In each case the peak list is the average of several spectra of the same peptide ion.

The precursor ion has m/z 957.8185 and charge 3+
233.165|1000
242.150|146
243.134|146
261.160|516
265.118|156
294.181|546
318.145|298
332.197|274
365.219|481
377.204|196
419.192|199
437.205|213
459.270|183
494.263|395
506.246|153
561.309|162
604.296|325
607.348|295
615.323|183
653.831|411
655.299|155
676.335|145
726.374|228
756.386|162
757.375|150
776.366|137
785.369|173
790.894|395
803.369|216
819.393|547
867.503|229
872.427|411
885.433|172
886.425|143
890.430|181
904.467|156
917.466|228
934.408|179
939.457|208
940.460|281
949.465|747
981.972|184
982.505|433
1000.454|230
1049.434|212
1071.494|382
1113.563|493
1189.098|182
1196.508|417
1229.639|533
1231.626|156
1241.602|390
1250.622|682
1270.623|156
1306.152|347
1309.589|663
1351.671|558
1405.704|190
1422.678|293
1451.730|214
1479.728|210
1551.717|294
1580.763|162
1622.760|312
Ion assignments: 233.165 [a2], 242.150 [int. GLA], 261.160 [b2], 332.197 [b3], 377.204 [y3], 506.246 [y4], 726.374 [y13++], 756.386 [y6], 885.433 [y7], 886.425 [y7 iso1], 981.972 [y18++], 1000.454 [y8], 1071.494 [y9], 1189.098 [y22++], 1241.602 [y11], 1270.623 [y23++], 1306.152 [y24++], 1451.730 [y13]
Best candidate: FIAYTSLLHADTSPLGLADEHIETEK [90%]
PTMs: none
Molecular formula: C129H199N31O43
Calculated mass: 2870.4338 Da
Protein: Quinone oxidoreductase 2 (qorB, P39315)
Protein's organism: Escherichia coli

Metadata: The sample was prepared from Escherichia coli. Fragmented using HCD.